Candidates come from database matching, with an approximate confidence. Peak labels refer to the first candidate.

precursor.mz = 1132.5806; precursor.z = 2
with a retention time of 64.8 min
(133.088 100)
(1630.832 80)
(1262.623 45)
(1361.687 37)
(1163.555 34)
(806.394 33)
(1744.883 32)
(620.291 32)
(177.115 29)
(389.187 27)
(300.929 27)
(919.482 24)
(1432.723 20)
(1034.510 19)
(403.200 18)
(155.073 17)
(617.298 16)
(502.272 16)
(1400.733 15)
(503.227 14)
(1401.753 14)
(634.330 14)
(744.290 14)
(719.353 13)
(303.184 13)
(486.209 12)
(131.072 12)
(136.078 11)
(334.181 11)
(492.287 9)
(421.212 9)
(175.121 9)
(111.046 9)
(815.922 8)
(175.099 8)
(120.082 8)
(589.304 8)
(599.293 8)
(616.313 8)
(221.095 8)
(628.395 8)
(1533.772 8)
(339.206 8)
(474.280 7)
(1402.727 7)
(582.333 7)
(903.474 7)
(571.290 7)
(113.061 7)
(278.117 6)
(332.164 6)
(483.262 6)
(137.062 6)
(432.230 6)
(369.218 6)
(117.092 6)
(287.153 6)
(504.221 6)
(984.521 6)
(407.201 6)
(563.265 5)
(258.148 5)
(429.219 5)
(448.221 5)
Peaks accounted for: imm. Y = 136.078, y1 = 175.121, b2 = 221.095, GLS internal = 258.148, y2 = 303.184, b3 = 334.181, PTAV internal = 369.218, b4-H2O = 403.200, b4 = 421.212, y3 = 432.230, b5-H2O = 502.272, y4 = 563.265, b6-H2O = 616.313, b6-NH3 = 617.298, y5 = 620.291, b6 = 634.330, y6 = 719.353, y7 = 806.394, y15++ = 815.922, b9 = 903.474, y8 = 919.482, b10-H2O = 984.521, y9 = 1034.510, y10 = 1163.555, y11 = 1262.623, y12 = 1361.687, y13 = 1432.723, y14 = 1533.772, y15 = 1630.832, y16 = 1744.883
Hits:
1. YGLSVNPTAVVEDISVGMEQR: 99%
PTMs: none
Chemical formula: C97H158N26O34S
Theoretical neutral mass: 2263.1154 Da
Protein's organism: Carnobacterium divergens
Neutral mass: 2263.147 Da

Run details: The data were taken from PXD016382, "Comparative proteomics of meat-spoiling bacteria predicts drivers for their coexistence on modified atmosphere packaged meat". Experimental condition: material: bacterial cells; medium: meat simulation medium; time: exponential growth phase. Peptides were generated by digestion with trypsin. Mass spectrometer Q Exactive HF-X, fragmentation HCD.